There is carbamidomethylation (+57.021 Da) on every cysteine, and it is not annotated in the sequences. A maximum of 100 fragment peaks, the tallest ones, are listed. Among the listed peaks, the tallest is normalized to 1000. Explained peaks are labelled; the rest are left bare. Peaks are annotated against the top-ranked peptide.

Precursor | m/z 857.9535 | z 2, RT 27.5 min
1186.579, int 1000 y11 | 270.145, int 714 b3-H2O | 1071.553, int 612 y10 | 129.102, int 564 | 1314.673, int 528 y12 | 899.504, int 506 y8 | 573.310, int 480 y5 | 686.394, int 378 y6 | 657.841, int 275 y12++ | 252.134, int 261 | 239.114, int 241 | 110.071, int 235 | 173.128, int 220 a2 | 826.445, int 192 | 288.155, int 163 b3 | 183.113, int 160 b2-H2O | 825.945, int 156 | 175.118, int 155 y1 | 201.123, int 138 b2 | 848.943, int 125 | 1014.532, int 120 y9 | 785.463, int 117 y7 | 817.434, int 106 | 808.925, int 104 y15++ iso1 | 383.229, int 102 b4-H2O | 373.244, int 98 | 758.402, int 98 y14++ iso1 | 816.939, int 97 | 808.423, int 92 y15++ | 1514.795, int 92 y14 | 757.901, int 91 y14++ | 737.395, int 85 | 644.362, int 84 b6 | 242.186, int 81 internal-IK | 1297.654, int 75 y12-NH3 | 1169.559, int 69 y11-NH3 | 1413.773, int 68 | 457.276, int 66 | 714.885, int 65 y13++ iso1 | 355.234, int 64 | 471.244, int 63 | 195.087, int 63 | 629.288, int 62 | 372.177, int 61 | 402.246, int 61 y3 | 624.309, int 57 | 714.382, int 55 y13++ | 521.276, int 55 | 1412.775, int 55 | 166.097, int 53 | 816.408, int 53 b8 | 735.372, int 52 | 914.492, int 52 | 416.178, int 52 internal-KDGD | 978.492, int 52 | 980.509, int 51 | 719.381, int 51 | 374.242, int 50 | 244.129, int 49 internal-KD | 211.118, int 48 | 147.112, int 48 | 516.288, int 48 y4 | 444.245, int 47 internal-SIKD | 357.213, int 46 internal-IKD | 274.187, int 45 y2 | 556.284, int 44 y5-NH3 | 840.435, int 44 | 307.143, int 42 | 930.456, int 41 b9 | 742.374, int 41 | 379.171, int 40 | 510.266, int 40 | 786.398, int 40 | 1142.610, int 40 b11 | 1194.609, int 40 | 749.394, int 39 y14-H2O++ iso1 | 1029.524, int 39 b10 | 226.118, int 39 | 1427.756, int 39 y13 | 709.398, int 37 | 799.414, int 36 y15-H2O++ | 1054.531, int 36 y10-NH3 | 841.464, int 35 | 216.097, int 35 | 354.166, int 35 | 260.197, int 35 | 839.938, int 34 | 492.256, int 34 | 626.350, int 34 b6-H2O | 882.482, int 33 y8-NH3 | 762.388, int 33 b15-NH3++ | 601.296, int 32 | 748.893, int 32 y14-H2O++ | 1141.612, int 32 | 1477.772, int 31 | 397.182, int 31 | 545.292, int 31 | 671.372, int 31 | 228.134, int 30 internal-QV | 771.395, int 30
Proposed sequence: VTSIKDGDNVIGNQVR (high)
Modified residues: none
Calculated monoisotopic mass: 1713.9010 Da
Precursor mass error: -5.0 ppm
Share of listed intensity explained: 65%
Bond coverage: 15 of 15
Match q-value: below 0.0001
Protein: Protein RecA (recA, A0A1P8JJU7)
Location: 235-250
Species: Prevotella intermedia
Order not shown by the fragments: none
Apparently also in the isolation window: HTGTLNIKDVDM[Oxidation]NIK, 2+, precursor 857.94. Ions: 147.112 [y1], 239.114 [b2], 260.197 [y2], 374.242 [y3], 397.182 [b4], 510.266 [b5], 521.276 [y4], 624.309 [b6], 735.372 [y6], 737.395 [b7], 978.492 [y8], 980.509 [b9], 1194.609 [b11]

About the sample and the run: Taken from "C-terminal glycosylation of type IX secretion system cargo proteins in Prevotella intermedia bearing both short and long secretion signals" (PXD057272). Sample origin: Prevotella intermedia ATCC 25611 = DSM 20706. Conditions of this sample: strain: ATCC 25611; medium: brain-heart infusion and tryptic soy broth with hemin, vitamin K and cysteine; time: 24 h growth. Enzyme used for proteolysis: trypsin. Run on Orbitrap Fusion Lumos.